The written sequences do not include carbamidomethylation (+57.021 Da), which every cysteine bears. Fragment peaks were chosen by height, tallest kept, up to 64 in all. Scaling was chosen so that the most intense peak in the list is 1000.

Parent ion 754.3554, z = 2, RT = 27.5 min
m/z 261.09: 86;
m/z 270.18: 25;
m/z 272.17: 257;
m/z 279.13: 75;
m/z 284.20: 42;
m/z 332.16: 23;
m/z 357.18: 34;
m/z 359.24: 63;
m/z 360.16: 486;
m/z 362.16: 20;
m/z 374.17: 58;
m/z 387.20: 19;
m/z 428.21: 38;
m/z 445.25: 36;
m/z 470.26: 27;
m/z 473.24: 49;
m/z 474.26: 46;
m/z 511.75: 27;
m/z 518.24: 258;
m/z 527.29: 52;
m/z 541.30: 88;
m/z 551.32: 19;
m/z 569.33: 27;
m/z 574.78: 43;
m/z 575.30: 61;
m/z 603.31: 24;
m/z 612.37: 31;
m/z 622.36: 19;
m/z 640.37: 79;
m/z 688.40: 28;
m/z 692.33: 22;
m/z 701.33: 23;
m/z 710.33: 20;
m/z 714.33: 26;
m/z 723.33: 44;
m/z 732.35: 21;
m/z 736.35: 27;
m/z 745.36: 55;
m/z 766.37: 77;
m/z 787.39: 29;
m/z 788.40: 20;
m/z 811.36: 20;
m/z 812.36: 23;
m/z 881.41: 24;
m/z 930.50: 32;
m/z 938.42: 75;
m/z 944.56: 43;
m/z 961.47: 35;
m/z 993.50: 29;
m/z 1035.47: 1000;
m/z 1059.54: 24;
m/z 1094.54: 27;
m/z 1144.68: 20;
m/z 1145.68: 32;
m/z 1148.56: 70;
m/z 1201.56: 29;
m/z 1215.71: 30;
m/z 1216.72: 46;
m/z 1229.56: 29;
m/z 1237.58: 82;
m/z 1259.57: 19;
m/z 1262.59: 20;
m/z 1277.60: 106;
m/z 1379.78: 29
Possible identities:
1. VMELPGDYEDLAR - almost certain, 99%
Molecular formula: C65H102N16O23S; Calculated mass: 1506.7024 Da; Mass error: -4.1 ppm; Explained intensity: 59%; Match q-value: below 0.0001; Source protein: Adenylosuccinate synthetase (purA, Q1D936); Residues: 360-372; Neutral mass: 1506.696 Da
Fragment annotation:
m/z 261.09: 86 int ME;
m/z 270.18: 25 ?;
m/z 272.17: 257 ?;
m/z 279.13: 75 ?;
m/z 284.20: 42 ?;
m/z 332.16: 23 a3;
m/z 357.18: 34 ?;
m/z 359.24: 63 y3;
m/z 360.16: 486 b3;
m/z 362.16: 20 ?;
m/z 374.17: 58 int MEL;
m/z 387.20: 19 ?;
m/z 428.21: 38 ?;
m/z 445.25: 36 a4;
m/z 470.26: 27 ?;
m/z 473.24: 49 b4;
m/z 474.26: 46 y4;
m/z 511.75: 27 ?;
m/z 518.24: 258 y9++;
m/z 527.29: 52 ?;
m/z 541.30: 88 ?;
m/z 551.32: 19 ?;
m/z 569.33: 27 ?;
m/z 574.78: 43 y10++;
m/z 575.30: 61 ?;
m/z 603.31: 24 y5;
m/z 612.37: 31 ?;
m/z 622.36: 19 ?;
m/z 640.37: 79 ?;
m/z 688.40: 28 ?;
m/z 692.33: 22 ?;
m/z 701.33: 23 ?;
m/z 710.33: 20 ?;
m/z 714.33: 26 ?;
m/z 723.33: 44 ?;
m/z 732.35: 21 ?;
m/z 736.35: 27 ?;
m/z 745.36: 55 precursor-H2O++;
m/z 766.37: 77 y6;
m/z 787.39: 29 ?;
m/z 788.40: 20 ?;
m/z 811.36: 20 ?;
m/z 812.36: 23 ?;
m/z 881.41: 24 y7;
m/z 930.50: 32 ?;
m/z 938.42: 75 y8;
m/z 944.56: 43 ?;
m/z 961.47: 35 ?;
m/z 993.50: 29 ?;
m/z 1035.47: 1000 y9;
m/z 1059.54: 24 ?;
m/z 1094.54: 27 ?;
m/z 1144.68: 20 ?;
m/z 1145.68: 32 ?;
m/z 1148.56: 70 y10;
m/z 1201.56: 29 ?;
m/z 1215.71: 30 ?;
m/z 1216.72: 46 ?;
m/z 1229.56: 29 ?;
m/z 1237.58: 82 ?;
m/z 1259.57: 19 ?;
m/z 1262.59: 20 ?;
m/z 1277.60: 106 y11;
m/z 1379.78: 29 ?

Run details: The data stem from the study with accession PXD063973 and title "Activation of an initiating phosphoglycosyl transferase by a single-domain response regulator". The sample derives from Myxococcus xanthus DK 1622. Sample conditions: strain: DK1622 background; material: cells. Digested with trypsin. MS instrument: Orbitrap Exploris 480 | fragmentation: HCD.